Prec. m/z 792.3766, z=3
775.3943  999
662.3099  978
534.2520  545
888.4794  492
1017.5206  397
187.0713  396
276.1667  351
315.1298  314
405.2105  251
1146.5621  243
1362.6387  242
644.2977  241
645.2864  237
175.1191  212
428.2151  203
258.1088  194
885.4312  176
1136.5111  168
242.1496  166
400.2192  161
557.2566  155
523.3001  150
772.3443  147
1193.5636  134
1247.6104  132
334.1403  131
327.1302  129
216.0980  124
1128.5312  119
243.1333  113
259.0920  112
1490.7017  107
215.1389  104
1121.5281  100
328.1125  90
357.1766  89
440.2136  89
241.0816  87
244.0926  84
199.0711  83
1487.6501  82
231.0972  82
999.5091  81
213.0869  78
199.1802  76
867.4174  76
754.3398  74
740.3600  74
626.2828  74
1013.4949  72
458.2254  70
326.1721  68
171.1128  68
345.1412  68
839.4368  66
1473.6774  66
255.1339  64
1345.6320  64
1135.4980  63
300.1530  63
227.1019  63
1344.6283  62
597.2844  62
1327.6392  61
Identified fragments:
171.1128: int(GL)
175.1191: y1
187.0713: b2
213.0869: int(TQ(deam)-H2O)
215.1389: int(LE-CO)
216.0980: int(SQ)
231.0972: int(TQ(deam))
241.0816: int(Q(deam)E-H2O)
242.1496: int(QL)
243.1333: int(LE)
244.0926: int(QD)
258.1088: b3
259.0920: int(Q(deam)E)
276.1667: y2
300.1530: int(GLE)
315.1298: b4
327.1302: int(ESQ-H2O)
345.1412: int(ESQ)
357.1766: int(LQD)
400.2192: a5
405.2105: y3
428.2151: b5
458.2254: int(LESQ)
534.2520: y4
557.2566: b6
626.2828: b7-H2O
645.2864: y5-NH3
662.3099: y5
754.3398: b8-H2O
772.3443: b8
775.3943: y6
867.4174: b9-H2O
885.4312: b9
888.4794: y7
999.5091: y8-H2O
1013.4949: b10
1017.5206: y8
1146.5621: y9
1247.6104: y10
1344.6283: y11-H2O
1345.6320: y11-H2O iso1
1362.6387: y11
1473.6774: y12-NH3
1487.6501: b14
1490.7017: y12
Top hit: DAAGLESQLQDTQ(deam)ELLQEETR, 99%
Formula: C97H159N27O42 | Calculated mass: 2374.1136 Da | Precursor error: -2.4 ppm | Explained intensity: 83% | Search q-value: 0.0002 | From protein: Myosin-10 (Myh10, Q61879) | Organism: Mus musculus | Measured neutral mass: 2374.108 Da | Stretches of unproven order: D1-A2, S7-Q8

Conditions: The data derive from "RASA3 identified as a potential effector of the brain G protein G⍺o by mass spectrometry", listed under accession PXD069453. The origin of the sample is Mus musculus. Proteolytic enzyme: trypsin. These spectra were measured on Q Exactive Plus.